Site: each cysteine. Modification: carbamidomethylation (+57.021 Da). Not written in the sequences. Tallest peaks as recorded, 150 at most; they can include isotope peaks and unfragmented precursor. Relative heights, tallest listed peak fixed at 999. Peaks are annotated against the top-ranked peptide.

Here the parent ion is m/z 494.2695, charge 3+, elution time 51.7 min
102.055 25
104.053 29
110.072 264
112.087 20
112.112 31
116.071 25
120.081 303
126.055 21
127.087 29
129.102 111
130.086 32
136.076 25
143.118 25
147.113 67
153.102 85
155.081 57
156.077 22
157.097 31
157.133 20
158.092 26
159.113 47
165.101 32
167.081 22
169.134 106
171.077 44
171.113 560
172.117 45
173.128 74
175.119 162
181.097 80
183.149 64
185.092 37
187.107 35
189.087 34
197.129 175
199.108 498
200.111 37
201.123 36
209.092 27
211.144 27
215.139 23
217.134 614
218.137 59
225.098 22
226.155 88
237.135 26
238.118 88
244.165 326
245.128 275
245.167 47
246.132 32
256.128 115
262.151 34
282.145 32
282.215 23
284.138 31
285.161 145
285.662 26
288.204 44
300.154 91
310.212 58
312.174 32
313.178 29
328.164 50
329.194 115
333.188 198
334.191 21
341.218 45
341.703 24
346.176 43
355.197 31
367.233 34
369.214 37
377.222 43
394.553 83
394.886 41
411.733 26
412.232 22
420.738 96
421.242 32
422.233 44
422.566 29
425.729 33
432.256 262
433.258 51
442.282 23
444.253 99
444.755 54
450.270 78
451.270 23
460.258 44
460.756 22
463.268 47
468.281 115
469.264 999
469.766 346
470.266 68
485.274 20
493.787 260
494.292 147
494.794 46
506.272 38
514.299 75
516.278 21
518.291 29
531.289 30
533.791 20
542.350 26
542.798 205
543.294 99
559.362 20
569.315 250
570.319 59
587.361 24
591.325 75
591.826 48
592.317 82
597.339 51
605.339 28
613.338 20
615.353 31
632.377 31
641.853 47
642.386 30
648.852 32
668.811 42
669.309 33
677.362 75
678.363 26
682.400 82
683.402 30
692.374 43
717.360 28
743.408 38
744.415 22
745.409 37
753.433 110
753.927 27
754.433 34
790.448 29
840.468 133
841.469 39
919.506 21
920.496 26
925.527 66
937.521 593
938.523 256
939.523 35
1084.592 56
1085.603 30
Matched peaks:
| m/z | ion |
|---|---|
| 110.072 | imm. H |
| 112.087 | imm. R-17 |
| 120.081 | imm. F |
| 157.097 | internal PS-28 |
| 158.092 | y1-17 |
| 167.081 | internal PS-18 |
| 171.113 | a2 |
| 172.117 | a2 iso1 |
| 175.119 | y1 |
| 181.097 | b2-18 |
| 185.092 | internal PS |
| 199.108 | b2 |
| 200.111 | b2 iso1 |
| 217.134 | internal PF-28 |
| 218.137 | internal PF-28 iso1 |
| 237.135 | internal HV |
| 238.118 | internal PSA-18 |
| 245.128 | internal PF |
| 246.132 | internal PF iso1 |
| 256.128 | internal PSA |
| 262.151 | y2 |
| 282.145 | b3-18 |
| 285.161 | y5(2+) |
| 285.662 | y5(2+) iso1 |
| 300.154 | b3 |
| 328.164 | internal TPF-18 |
| 333.188 | y3 |
| 334.191 | y3 iso1 |
| 341.703 | y6(2+) |
| 346.176 | internal TPF |
| 369.214 | internal PSAL |
| 377.222 | y7(2+) |
| 394.553 | y11(3+) |
| 394.886 | y11(3+) iso1 |
| 411.733 | y8-18(2+) |
| 412.232 | y8-18(2+) iso1 |
| 420.738 | y8(2+) |
| 421.242 | y8(2+) iso1 |
| 432.256 | y4 |
| 433.258 | y4 iso1 |
| 460.258 | y9-18(2+) |
| 460.756 | y9-18(2+) iso1 |
| 469.264 | y9(2+) |
| 469.766 | y9(2+) iso1 |
| 470.266 | y9(2+) iso2 |
| 506.272 | internal PSALH |
| 533.791 | y10-18(2+) |
| 542.798 | y10(2+) |
| 569.315 | y5 |
| 570.319 | y5 iso1 |
| 591.325 | y11(2+) |
| 591.826 | y11(2+) iso1 |
| 605.339 | internal PSALHV |
| 613.338 | internal PFPSAL |
| 641.853 | y12(2+) |
| 682.400 | y6 |
| 683.402 | y6 iso1 |
| 753.433 | y7 |
| 754.433 | y7 iso1 |
| 840.468 | y8 |
| 841.469 | y8 iso1 |
| 919.506 | y9-18 |
| 920.496 | y9-17 |
| 937.521 | y9 |
| 938.523 | y9 iso1 |
| 939.523 | y9 iso2 |
| 1084.592 | y10 |
| 1085.603 | y10 iso1 |
Leading candidate: TPTPFPSALHVASR
Confidence in the match: confident, 99%
Calculated monoisotopic mass: 1479.7834 Da | Cleavages seen: 12 of 13 | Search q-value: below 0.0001 | From protein: Uncharacterized protein (MXAN_2365, Q1D9T8) | Residues: 552-565 | Organism: Myxococcus xanthus | Measured neutral mass: 1479.787 Da

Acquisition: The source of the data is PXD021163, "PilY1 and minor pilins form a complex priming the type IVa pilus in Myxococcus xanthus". Species sampled: Myxococcus xanthus DK 1622. Conditions of this sample: strain: DK1622 derivative. Digestion enzyme: trypsin. The experiment used Q Exactive as its mass spectrometer.